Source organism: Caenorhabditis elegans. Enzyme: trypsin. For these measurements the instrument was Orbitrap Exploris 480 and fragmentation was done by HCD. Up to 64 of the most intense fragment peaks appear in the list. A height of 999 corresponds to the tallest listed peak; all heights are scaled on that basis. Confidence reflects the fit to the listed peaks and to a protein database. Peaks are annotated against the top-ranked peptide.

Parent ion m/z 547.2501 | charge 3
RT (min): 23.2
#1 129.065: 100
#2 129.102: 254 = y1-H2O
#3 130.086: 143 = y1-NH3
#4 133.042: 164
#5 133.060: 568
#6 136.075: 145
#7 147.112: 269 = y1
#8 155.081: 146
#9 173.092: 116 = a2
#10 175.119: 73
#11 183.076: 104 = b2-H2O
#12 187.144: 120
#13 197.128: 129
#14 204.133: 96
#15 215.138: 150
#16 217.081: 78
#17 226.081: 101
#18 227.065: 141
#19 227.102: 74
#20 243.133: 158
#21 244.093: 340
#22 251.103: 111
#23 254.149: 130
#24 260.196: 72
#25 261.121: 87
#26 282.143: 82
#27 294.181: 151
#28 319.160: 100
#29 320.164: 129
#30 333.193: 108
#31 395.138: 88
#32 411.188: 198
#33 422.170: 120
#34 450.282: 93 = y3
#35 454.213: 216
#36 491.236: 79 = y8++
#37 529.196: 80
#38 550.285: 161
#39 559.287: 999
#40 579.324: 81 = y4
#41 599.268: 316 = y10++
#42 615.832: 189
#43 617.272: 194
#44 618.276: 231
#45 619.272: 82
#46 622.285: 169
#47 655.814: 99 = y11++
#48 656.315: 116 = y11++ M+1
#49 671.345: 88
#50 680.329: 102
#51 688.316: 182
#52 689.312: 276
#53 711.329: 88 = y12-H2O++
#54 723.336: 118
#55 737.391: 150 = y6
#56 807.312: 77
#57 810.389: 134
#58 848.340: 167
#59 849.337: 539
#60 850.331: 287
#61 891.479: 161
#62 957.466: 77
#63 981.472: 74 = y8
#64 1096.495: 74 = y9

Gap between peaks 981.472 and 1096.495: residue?
It works out to 115.023, which fits aspartate (D) (residue mass 115.027).

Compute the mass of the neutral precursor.
Mass (neutral) 1638.728 Da, computed as (m/z − 1.00728) × 3.

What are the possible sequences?
EAELTDDESAEFRK
P(correct): 90%

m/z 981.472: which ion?
m/z 981.472 is y8: the last 8 residues (DESAEFRK), charge 1+.

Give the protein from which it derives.
Vacuolar protein sorting-associated protein 8 central domain-containing protein (vps-8, A3QMB3), residues 869 to 882.